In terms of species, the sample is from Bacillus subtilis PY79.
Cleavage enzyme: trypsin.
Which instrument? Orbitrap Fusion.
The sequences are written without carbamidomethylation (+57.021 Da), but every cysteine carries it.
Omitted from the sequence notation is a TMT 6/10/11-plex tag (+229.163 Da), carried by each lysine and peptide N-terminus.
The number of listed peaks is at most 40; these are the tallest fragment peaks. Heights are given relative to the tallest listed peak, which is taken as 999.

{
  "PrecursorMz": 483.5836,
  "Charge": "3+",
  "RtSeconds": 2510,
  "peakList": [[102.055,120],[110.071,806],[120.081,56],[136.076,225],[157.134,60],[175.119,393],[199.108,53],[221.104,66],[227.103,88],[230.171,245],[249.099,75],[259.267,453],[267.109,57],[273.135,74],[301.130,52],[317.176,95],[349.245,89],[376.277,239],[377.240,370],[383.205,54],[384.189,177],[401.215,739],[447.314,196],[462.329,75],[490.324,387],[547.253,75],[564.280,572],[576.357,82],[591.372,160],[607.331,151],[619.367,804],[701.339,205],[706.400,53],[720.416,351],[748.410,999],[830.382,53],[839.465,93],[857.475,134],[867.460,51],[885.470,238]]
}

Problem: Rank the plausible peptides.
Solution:
1) FLEEHYPER (99%)

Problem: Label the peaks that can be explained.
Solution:
- 175.119: y1
- 401.215: y3
- 564.280: y4
- 701.339: y5
- 830.382: y6
- 377.240: b1
- 490.324: b2
- 619.367: b3
- 748.410: b4
- 885.470: b5
- 383.205: y3-H2O
- 384.189: y3-NH3
- 547.253: y4-NH3
- 867.460: b5-H2O
- 349.245: a1
- 462.329: a2
- 591.372: a3
- 720.416: a4
- 857.475: a5
- 199.108: internal PE-CO
- 227.103: internal PE
- 249.099: internal EH-H2O
- 267.109: internal EH
- 273.135: internal HY-CO
- 301.130: internal HY
- 102.055: imm(E)
- 110.071: imm(H)
- 120.081: imm(F)
- 136.076: imm(Y)
- 230.171: cleaved tag

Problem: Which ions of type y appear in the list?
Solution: y1, y3, y4, y5 and y6.

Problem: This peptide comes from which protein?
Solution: Ribosome biogenesis GTPase A (rbgA, O31743), residues 212 to 220.

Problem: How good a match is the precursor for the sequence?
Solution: Taking 483.5839 as the calculated m/z, the error equals -0.6 ppm.

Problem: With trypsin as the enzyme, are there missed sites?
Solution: It has none.